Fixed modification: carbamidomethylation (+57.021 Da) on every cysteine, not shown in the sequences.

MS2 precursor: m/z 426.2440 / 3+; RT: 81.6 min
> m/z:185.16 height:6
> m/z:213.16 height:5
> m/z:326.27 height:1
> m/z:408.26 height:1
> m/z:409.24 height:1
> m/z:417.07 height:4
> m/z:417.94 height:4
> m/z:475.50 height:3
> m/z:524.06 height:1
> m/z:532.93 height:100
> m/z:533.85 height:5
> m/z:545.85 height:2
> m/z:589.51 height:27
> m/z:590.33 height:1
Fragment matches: 417.94 -> y7²⁺; 475.50 -> y8²⁺ +D; 532.93 -> y9²⁺ +D; 589.51 -> y10²⁺ +L; 213.16 -> b2 +VL; 185.16 -> a2
Peptide matches: {"VLDDFALKVEK": 0.99}
Calculated monoisotopic mass: 1275.7075 Da
Explained intensity: 90%
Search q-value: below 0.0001
Neutral mass: 1275.710 Da

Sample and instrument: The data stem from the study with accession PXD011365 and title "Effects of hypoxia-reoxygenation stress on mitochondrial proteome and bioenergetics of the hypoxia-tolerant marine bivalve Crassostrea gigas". Sampled organism(s): Magallana gigas. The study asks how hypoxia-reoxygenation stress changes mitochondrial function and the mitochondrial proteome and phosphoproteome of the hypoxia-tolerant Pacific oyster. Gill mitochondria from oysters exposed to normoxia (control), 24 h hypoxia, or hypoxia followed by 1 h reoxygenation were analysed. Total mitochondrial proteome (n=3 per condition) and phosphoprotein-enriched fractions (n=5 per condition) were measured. Sample details: material: gill mitochondria; extract: phosphoprotein-enriched mitochondrial proteins. Digestion: trypsin. Frag. method: CID. Fragment tolerance: 0.5 m/z.